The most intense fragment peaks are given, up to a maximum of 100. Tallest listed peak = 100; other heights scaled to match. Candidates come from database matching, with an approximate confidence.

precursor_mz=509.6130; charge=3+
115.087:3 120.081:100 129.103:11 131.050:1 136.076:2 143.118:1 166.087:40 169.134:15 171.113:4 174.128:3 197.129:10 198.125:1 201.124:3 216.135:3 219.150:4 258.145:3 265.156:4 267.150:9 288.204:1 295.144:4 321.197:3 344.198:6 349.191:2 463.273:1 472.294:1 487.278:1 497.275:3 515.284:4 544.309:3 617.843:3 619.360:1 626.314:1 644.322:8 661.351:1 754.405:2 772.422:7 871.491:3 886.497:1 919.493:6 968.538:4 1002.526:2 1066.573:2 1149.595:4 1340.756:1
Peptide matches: {"LGSKEEKPVFFVF": "99%"}
Precursor mass error: -0.6 ppm; Intensity explained: 78%; Bonds covered: 8 of 12; Source protein: Fructose-bisphosphate aldolase (BJF96_g46, A0A2J8D910); Residues whose order the peaks leave open: L1-G2, K4-E5, P8-V9
Fragment assignments: {"y1": 166.087, "y2": 265.156, "b2": 171.113, "b3": 258.145, "b5": 515.284, "b6": 644.322, "b7": 772.422, "b9": 968.538, "b5-H2O": 497.275, "b6-H2O": 626.314, "b7-H2O": 754.405, "a2": 143.118, "int(PV-CO)": 169.134, "int(PV)": 197.129, "int(SK-H2O)": 198.125, "int(SK)": 216.135, "int(FF-CO)": 267.150, "int(FF)": 295.144, "int(PVF)": 344.198, "int(KPVF)": 472.294, "F immonium": 120.081}

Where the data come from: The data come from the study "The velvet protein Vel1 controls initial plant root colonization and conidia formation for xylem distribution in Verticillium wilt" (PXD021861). Origin (species): Verticillium dahliae JR2. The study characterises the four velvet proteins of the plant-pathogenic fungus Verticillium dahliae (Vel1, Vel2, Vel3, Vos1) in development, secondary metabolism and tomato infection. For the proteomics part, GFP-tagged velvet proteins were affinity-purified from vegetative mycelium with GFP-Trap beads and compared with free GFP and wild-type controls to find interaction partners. Experimental condition: strain: JR2; material: mycelium; medium: potato dextrose medium; time: 72 h growth; extract: GFP-Trap affinity pull-down. The proteins had been digested by trypsin. Mass spectrometer: Q Exactive HF. These are deconvoluted peaks, so an ion of higher charge, the precursor included, can appear at its 1+ m/z.